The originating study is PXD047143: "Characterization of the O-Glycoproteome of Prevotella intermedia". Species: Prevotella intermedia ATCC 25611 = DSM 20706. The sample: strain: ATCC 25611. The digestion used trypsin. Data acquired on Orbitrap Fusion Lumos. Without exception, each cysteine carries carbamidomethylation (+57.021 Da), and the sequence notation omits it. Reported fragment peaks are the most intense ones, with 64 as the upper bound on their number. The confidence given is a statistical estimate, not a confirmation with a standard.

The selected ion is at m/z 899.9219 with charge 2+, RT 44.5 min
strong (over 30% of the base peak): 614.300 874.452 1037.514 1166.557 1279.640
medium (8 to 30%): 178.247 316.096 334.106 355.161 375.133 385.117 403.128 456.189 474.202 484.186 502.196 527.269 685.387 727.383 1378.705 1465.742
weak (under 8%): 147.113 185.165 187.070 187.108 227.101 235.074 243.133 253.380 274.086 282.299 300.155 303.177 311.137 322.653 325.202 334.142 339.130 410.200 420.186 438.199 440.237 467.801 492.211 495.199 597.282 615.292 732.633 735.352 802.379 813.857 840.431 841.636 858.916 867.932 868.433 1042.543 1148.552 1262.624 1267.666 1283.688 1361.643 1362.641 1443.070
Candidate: EGM[Oxidation]SVLEYFISSHGAR - 99%
Theoretical neutral mass: 1797.8356 Da
Precursor mass error: -3.5 ppm
Explained intensity: 67%
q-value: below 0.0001
From protein: DNA-directed RNA polymerase subunit beta' (rpoC, A0A2G9IHY2)
Position in protein: 776-791
Neutral mass: 1797.829 Da
Order not fixed by the main ion series: E1-G2, G14-R16
Matched peaks:
* 303.177 = y3
* 440.237 = y4
* 527.269 = y5
* 614.300 = y6
* 727.383 = y7
* 874.452 = y8
* 1037.514 = y9
* 1166.557 = y10
* 1279.640 = y11
* 1378.705 = y12
* 1465.742 = y13
* 187.070 = b2
* 334.106 = b3
* 1148.552 = y10-H2O
* 1262.624 = y11-NH3
* 316.096 = b3-H2O
* 403.128 = b4-H2O
* 502.196 = b5-H2O
* 187.108 = int SV
* 235.074 = int M[Oxidation]S
* 243.133 = int LE
* 311.137 = int YF
* 334.142 = int M[Oxidation]SV